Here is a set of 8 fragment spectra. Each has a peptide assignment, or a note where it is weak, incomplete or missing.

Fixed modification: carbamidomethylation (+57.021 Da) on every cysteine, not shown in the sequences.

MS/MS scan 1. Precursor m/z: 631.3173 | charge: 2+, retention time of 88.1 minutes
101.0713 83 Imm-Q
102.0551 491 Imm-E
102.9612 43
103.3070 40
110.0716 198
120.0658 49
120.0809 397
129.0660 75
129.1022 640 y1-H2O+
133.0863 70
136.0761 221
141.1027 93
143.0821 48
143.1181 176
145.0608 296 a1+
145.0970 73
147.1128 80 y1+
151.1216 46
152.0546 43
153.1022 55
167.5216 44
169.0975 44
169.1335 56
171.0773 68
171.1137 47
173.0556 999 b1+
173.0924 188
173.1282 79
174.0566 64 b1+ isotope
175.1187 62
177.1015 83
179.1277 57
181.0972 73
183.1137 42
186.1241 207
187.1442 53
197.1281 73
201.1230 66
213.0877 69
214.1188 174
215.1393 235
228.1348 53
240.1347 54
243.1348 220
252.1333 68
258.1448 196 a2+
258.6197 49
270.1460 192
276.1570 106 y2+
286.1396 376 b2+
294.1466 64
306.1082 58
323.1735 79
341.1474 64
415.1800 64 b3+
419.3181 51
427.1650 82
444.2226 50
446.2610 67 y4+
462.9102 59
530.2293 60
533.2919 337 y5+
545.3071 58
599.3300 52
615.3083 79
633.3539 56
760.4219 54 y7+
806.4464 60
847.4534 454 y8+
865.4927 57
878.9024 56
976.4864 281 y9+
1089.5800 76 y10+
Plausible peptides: {"[Carbamyl]-ELESQVSGLEK": 0.99}

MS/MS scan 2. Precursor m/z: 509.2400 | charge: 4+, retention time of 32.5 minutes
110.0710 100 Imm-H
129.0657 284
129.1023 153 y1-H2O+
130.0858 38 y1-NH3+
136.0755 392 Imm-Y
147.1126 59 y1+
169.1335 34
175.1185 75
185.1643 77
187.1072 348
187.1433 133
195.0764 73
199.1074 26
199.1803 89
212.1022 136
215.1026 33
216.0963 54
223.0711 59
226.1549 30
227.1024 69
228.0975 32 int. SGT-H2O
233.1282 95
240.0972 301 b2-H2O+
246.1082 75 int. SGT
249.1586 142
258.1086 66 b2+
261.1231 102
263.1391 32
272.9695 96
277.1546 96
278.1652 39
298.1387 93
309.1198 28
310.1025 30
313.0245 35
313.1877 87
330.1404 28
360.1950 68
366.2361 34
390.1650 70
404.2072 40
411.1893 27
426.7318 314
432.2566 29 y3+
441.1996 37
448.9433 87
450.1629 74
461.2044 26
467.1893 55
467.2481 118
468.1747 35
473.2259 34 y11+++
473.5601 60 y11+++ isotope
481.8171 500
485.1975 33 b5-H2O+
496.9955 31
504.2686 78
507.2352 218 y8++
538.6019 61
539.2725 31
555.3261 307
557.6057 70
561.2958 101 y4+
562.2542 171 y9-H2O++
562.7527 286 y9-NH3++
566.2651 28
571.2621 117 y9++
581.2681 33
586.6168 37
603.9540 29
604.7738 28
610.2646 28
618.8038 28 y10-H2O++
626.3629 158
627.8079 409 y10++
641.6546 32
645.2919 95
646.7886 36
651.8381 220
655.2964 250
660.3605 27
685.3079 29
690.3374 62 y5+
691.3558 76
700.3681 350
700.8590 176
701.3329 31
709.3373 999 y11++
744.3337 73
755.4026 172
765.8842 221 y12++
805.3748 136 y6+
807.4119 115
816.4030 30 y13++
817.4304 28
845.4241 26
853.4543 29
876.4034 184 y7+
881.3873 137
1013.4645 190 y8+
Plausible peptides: {"EQSGTIYLQHADEEREK via the M+1 peak": 0.85}

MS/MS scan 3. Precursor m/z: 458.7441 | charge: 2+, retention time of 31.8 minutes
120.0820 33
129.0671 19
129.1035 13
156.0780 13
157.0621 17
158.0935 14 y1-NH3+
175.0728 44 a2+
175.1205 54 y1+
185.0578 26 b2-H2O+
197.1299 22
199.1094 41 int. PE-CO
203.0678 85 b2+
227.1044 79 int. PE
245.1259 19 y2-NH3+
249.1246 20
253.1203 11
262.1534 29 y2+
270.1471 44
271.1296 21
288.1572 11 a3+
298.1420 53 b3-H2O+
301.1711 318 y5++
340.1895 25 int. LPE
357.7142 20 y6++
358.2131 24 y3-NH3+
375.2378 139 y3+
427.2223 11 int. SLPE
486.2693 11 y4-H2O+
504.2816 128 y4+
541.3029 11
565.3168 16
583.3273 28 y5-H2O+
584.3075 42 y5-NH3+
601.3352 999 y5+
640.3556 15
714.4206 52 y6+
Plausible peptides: {"N[Deamidated]SLPELSR": 0.99}

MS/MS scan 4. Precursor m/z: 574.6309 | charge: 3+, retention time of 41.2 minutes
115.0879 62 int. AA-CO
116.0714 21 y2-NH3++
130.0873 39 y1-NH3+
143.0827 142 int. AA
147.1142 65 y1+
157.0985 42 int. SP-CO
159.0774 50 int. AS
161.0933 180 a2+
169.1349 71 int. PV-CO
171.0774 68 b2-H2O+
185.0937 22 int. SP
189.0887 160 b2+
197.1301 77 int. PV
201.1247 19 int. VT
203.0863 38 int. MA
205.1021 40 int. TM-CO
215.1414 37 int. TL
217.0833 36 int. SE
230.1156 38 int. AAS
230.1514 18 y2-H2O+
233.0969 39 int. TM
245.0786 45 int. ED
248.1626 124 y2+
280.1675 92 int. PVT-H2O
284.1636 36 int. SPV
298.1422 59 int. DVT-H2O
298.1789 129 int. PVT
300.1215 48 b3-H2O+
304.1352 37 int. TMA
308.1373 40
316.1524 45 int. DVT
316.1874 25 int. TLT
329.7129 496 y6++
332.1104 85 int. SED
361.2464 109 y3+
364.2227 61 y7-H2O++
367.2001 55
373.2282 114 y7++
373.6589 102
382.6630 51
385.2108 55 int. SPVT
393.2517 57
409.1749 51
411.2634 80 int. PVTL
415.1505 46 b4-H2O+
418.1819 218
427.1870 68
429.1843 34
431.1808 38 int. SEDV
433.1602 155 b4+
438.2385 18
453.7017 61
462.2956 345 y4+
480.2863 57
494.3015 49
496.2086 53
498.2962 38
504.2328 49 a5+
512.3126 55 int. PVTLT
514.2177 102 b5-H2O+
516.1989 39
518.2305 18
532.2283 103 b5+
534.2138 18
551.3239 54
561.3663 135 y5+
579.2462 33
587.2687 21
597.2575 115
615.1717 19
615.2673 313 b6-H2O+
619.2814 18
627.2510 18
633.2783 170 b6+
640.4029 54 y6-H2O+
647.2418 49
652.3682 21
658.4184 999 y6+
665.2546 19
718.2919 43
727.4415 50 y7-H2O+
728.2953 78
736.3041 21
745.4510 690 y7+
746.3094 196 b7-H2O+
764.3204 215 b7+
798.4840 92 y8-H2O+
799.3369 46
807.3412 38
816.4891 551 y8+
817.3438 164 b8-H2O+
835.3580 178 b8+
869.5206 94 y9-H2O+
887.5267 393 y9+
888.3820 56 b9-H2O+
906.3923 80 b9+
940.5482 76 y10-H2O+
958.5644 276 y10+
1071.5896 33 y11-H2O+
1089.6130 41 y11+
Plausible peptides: {"TSEDVTMAAASPVTLTK": 0.99}

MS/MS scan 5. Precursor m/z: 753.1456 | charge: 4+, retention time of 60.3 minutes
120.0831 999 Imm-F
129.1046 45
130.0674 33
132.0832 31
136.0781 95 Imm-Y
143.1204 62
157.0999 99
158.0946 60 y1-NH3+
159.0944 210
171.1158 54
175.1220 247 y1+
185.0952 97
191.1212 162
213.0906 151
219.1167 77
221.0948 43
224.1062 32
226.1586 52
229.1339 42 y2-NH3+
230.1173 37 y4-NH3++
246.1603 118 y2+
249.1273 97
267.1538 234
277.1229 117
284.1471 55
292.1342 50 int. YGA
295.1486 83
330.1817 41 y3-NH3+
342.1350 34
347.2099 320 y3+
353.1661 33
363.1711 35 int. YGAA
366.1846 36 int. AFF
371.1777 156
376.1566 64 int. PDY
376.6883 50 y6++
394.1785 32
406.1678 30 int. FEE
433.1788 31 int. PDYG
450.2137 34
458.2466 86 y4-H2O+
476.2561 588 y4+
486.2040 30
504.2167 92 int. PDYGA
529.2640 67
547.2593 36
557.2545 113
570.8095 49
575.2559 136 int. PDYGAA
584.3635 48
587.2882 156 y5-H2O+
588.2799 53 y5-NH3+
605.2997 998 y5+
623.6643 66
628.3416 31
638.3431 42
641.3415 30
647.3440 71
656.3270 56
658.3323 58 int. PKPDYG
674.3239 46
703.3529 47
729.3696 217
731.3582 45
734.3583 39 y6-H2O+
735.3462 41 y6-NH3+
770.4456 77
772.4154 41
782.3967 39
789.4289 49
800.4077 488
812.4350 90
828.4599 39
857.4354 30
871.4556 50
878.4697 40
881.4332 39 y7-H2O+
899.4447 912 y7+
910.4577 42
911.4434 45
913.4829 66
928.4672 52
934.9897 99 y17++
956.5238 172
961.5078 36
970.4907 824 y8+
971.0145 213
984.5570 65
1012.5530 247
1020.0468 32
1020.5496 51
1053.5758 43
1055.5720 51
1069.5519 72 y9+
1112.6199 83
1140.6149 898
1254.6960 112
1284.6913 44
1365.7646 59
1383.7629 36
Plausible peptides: {"[Gln->pyro-Glu]-QYLRIRTVQPKPDYGAAVAFFEETAR": 0.90}

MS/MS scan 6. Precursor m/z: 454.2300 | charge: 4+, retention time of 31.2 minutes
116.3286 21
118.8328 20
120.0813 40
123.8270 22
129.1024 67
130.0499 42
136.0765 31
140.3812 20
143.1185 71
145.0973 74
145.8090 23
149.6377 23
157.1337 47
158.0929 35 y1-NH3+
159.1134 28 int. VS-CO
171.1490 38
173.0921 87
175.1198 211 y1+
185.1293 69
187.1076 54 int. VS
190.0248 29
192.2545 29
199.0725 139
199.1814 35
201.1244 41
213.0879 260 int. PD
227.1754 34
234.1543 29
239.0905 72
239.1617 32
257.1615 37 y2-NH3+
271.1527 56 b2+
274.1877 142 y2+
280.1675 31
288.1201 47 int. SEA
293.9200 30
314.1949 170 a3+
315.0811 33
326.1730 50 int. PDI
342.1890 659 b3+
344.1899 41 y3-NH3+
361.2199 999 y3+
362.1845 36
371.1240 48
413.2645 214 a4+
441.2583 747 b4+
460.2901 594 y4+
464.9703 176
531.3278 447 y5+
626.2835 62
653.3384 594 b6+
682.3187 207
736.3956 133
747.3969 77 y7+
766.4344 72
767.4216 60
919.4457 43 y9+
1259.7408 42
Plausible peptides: {"RNAVPDIQ[Deamidated]GDSEAVSVR": 0.80, "RNAVPDIQGDSEAVSVR via the M+1 peak": 0.20}
The 1 Da shift has two readings: isotope or deamidation.

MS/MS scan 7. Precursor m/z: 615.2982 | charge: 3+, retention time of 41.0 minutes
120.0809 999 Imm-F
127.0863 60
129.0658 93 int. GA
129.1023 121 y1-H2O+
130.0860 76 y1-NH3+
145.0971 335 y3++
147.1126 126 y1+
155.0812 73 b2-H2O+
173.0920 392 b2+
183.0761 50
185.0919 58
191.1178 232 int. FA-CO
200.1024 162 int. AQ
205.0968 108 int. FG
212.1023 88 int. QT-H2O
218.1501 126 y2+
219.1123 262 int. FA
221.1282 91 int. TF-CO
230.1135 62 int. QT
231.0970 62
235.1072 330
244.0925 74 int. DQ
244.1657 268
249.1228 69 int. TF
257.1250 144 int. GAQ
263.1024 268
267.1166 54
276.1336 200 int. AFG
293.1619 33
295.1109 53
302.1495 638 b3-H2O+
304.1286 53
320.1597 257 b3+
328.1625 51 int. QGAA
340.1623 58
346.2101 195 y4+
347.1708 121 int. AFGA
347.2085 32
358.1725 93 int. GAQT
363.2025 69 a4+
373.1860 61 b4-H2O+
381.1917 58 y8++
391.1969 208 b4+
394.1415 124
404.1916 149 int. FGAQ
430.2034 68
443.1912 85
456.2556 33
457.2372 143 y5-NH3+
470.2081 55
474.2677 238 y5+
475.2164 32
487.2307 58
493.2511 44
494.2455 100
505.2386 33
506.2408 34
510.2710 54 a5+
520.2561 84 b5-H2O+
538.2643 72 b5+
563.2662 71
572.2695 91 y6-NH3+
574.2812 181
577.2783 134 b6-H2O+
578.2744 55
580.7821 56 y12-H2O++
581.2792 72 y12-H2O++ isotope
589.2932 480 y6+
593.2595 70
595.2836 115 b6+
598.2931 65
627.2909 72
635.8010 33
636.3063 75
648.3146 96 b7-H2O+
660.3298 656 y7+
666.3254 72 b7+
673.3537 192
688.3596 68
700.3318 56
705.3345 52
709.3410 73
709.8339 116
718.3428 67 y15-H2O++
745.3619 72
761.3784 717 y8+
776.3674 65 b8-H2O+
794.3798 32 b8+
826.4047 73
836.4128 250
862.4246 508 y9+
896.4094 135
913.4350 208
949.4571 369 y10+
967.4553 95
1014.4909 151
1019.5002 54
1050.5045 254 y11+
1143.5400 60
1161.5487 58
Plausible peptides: {"ATFAFGAQTSTTADQGAAK": 0.99}

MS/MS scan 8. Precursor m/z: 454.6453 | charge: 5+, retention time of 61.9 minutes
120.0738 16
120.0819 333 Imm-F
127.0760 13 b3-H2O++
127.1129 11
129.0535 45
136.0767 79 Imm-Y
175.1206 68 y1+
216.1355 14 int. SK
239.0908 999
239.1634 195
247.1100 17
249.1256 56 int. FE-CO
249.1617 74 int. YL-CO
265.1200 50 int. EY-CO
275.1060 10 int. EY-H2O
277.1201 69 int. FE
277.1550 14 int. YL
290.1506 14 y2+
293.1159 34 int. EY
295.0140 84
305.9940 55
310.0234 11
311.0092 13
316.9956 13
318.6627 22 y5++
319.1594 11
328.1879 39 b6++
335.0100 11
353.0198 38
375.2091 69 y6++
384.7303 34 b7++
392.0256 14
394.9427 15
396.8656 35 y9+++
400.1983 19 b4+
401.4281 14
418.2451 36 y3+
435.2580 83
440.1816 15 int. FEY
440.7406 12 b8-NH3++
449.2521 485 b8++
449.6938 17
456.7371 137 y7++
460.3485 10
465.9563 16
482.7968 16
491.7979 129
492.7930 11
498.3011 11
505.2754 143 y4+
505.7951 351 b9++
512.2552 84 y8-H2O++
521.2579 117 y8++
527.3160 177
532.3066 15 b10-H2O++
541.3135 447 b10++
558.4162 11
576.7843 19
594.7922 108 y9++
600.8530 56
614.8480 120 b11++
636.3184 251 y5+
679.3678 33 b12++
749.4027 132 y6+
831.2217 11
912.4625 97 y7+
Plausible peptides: {"GRGEVRLELAFEYLMSKDR": 0.99}

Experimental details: The sample was prepared from Homo sapiens. The proteins had been digested by trypsin. Fragmentation used: HCD.